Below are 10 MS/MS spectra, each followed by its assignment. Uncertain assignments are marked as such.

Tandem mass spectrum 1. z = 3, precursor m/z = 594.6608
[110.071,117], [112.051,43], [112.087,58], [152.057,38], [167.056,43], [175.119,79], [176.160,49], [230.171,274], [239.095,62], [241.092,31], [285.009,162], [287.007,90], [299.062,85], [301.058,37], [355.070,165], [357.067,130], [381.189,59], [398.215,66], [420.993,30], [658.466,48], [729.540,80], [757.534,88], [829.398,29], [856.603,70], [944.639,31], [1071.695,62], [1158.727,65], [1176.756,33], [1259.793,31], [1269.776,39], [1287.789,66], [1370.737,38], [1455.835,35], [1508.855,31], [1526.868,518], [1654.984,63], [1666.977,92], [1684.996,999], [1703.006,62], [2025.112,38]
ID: [TMT6plex]-AK[TMT6plex]VVSQSQPGS[Phospho]R
Certainty: 90%
Marked peaks: {"112.087": "R-NH3 immonium", "175.119": "y1", "230.171": "tag ion", "398.215": "y4-H3PO4", "658.466": "b2", "729.540": "a3", "757.534": "b3", "856.603": "b4", "1071.695": "b6", "1158.727": "b7"}

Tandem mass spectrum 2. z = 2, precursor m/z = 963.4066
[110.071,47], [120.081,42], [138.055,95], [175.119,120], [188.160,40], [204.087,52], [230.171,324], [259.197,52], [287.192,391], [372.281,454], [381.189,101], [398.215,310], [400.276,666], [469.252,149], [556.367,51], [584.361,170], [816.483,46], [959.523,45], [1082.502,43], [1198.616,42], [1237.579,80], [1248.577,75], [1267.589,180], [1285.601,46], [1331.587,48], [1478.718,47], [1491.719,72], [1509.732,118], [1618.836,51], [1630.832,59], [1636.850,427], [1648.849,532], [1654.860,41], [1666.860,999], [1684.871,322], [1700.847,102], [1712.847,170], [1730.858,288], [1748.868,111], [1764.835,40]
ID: [TMT6plex]-GLPSPY[Phospho]NM[Oxidation]SSAPGS[Phospho]R
Certainty: 40%
Other contenders: [TMT6plex]-GLPSPYNM[Oxidation]SS[Phospho]APGS[Phospho]R (confidence 30%); [TMT6plex]-GLPSPYNM[Oxidation]S[Phospho]SAPGS[Phospho]R (confidence 15%)
Marked peaks for the first candidate: {"175.119": "y1", "230.171": "tag ion", "259.197": "a1", "287.192": "b1", "372.281": "a2", "398.215": "y4-H3PO4", "400.276": "b2", "469.252": "y5-H3PO4", "556.367": "a4", "584.361": "b4"}

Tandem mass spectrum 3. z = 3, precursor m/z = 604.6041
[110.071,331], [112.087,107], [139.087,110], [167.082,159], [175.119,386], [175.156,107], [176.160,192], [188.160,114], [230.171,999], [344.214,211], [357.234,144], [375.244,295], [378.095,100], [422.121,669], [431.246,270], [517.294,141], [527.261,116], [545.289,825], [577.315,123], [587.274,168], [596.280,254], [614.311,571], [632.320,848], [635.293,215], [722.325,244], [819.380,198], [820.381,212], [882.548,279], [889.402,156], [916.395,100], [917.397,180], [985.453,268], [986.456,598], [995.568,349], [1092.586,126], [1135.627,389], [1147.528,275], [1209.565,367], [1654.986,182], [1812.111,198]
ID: [TMT6plex]-NSNSPPS[Phospho]PSSMNQR
Certainty: 98%
Marked peaks: {"112.087": "R-NH3 immonium", "175.119": "y1", "230.171": "tag ion", "344.214": "b1", "431.246": "b2", "517.294": "a3", "545.289": "b3", "614.311": "b4-H2O", "632.320": "b4", "635.293": "y5", "722.325": "y6", "819.380": "y7", "985.453": "y9-H3PO4"}

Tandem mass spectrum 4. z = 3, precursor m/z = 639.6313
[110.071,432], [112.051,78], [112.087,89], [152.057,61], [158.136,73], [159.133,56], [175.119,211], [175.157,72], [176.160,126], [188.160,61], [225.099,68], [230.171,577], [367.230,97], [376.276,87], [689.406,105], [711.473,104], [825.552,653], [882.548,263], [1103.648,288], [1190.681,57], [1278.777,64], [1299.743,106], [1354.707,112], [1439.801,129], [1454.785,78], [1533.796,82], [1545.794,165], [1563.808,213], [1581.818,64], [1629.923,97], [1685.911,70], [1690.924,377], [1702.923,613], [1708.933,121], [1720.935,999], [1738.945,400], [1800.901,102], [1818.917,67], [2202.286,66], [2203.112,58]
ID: [TMT6plex]-HS[Phospho]C[Carbamidomethyl]SGSS[Phospho]PPRVK[TMT6plex]
Certainty: 50%
Other contenders: [TMT6plex]-HSC[Carbamidomethyl]S[Phospho]GSS[Phospho]PPRVK[TMT6plex] (confidence 15%); [TMT6plex]-HS[Phospho]C[Carbamidomethyl]SGS[Phospho]SPPRVK[TMT6plex] (confidence 10%); [TMT6plex]-HS[Phospho]C[Carbamidomethyl]S[Phospho]GSSPPRVK[TMT6plex] (confidence 10%)
Marked peaks for the first candidate: {"110.071": "H immonium", "112.087": "R-NH3 immonium", "230.171": "tag ion", "367.230": "b1", "376.276": "y1", "711.473": "y4-NH3", "825.552": "y5"}

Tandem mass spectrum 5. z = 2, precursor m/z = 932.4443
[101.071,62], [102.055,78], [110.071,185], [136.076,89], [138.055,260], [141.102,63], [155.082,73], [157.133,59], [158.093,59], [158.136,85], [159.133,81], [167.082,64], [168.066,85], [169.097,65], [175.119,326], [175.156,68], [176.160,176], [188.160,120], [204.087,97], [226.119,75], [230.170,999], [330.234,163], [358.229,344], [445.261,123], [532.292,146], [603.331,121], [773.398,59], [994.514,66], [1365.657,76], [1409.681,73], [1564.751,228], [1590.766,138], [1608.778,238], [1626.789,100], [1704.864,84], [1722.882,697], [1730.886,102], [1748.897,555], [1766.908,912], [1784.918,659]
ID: [TMT6plex]-QSSAT[Phospho]SSFGGLGGGSVR
Certainty: 25%
Other contenders: [TMT6plex]-QSSATS[Phospho]SFGGLGGGSVR (confidence 25%); [TMT6plex]-QSSATSSFGGLGGGS[Phospho]VR (confidence 20%); [TMT6plex]-QSSATSS[Phospho]FGGLGGGSVR (confidence 15%)
Marked peaks for the first candidate: {"101.071": "Q immonium", "158.093": "y1-NH3", "175.119": "y1", "230.170": "tag ion", "330.234": "a1", "358.229": "b1", "445.261": "b2", "532.292": "b3", "603.331": "b4", "773.398": "b6-H3PO4"}

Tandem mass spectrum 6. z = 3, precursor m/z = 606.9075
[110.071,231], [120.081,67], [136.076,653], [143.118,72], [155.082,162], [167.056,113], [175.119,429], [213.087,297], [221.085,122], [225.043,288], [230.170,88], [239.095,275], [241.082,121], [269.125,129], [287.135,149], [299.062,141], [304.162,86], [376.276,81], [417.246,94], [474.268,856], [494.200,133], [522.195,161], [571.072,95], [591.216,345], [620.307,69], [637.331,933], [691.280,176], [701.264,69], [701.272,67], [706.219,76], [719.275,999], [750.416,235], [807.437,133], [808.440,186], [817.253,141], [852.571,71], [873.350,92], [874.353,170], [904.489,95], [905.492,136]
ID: [Acetyl]-S[Phospho]ESGHS[Phospho]QPGLYGIER
Certainty: 70%
Other contenders: [Acetyl]-SES[Phospho]GHS[Phospho]QPGLYGIER (confidence 30%)
Marked peaks for the first candidate: {"110.071": "H immonium", "136.076": "Y immonium", "155.082": "int(PG)", "175.119": "y1", "241.082": "b2-H3PO4", "287.135": "y2-NH3", "304.162": "y2", "417.246": "y3", "474.268": "y4", "522.195": "b5-H3PO4", "620.307": "y5-NH3", "637.331": "y5", "750.416": "y6", "807.437": "y7", "817.253": "b7-H3PO4", "904.489": "y8"}

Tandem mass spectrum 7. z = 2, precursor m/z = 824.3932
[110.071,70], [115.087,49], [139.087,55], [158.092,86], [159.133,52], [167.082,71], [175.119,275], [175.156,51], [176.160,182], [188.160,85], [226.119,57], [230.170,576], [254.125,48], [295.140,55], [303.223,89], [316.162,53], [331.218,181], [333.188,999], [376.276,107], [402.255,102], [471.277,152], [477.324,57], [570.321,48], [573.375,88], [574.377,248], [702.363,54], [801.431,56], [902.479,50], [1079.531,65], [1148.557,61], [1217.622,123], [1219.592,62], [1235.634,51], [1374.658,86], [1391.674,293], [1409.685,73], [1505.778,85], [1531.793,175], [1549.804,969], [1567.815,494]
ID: [TMT6plex]-TAS[Phospho]GSSVTSLDGTR
Certainty: 98%
Marked peaks: {"158.092": "y1-NH3", "175.119": "y1", "230.170": "tag ion", "303.223": "a1", "316.162": "y3-NH3", "331.218": "b1", "333.188": "y3", "402.255": "b2", "471.277": "b3-H3PO4", "702.363": "b6-H3PO4", "801.431": "b7-H3PO4", "902.479": "b8-H3PO4", "1079.531": "y11", "1148.557": "y12-H3PO4", "1217.622": "b11-H3PO4", "1219.592": "y13-H3PO4"}

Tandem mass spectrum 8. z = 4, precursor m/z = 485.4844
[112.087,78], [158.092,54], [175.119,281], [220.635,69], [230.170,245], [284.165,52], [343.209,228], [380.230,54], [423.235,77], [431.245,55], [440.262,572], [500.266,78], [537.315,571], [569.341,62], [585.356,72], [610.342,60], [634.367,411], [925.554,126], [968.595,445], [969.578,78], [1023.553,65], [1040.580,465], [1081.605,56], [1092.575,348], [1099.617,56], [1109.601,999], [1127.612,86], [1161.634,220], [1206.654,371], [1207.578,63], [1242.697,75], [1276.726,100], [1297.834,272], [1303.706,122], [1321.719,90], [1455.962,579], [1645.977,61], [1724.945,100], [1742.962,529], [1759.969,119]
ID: [TMT6plex]-SNS[Phospho]LRRDS[Phospho]PPPPAR
Certainty: 80%
Other contenders: [TMT6plex]-S[Phospho]NSLRRDS[Phospho]PPPPAR (confidence 15%)
Marked peaks for the first candidate: {"112.087": "R-NH3 immonium", "158.092": "y1-NH3", "175.119": "y1", "220.635": "y4(2+)", "230.170": "tag ion", "343.209": "y3", "423.235": "y4-NH3", "431.245": "b2", "440.262": "y4", "500.266": "b3-H3PO4", "537.315": "y5", "634.367": "y6", "925.554": "b6-H3PO4", "1040.580": "b7-H3PO4", "1207.578": "b8-H3PO4"}

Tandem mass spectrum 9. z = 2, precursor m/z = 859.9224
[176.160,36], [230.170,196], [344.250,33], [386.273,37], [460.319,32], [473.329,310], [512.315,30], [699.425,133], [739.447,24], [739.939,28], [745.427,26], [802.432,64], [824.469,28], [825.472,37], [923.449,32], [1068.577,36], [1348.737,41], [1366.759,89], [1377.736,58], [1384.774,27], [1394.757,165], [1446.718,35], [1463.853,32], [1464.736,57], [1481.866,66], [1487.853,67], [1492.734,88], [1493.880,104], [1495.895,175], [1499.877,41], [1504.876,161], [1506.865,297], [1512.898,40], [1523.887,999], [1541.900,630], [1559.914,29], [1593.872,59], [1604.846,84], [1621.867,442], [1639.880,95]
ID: [TMT6plex]-RGS[Phospho]RSS[Phospho]PEPK[TMT6plex]
Certainty: 50%
Other contenders: [TMT6plex]-RGS[Phospho]RS[Phospho]SPEPK[TMT6plex] (confidence 20%); [TMT6plex]-RGSRS[Phospho]S[Phospho]PEPK[TMT6plex] (confidence 20%)
Marked peaks for the first candidate: {"230.170": "tag ion", "386.273": "b1", "473.329": "y2", "512.315": "b3-H3PO4", "699.425": "y4"}

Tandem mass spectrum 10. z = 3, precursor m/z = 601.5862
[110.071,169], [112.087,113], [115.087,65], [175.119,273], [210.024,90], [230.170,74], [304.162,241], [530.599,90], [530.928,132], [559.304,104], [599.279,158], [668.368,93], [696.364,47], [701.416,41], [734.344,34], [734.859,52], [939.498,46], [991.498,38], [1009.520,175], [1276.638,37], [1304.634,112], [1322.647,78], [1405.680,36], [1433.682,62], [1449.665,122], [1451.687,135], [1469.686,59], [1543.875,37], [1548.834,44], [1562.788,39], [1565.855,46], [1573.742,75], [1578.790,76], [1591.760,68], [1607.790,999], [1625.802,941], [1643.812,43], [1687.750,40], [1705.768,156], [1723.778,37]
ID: [TMT6plex]-SQNHSRS[Phospho]PS[Phospho]EER
Certainty: 95%
Marked peaks: {"110.071": "H immonium", "112.087": "R-NH3 immonium", "175.119": "y1", "230.170": "tag ion", "304.162": "y2", "559.304": "b3", "599.279": "y5-H3PO4", "668.368": "a4", "696.364": "b4", "939.498": "b6"}

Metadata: The biological source of the sample is Homo sapiens. The protein sample was treated with trypsin for digestion. Analysis was carried out on Q Exactive HF-X. Charge deconvolution was applied to those fragments whose charge was readable.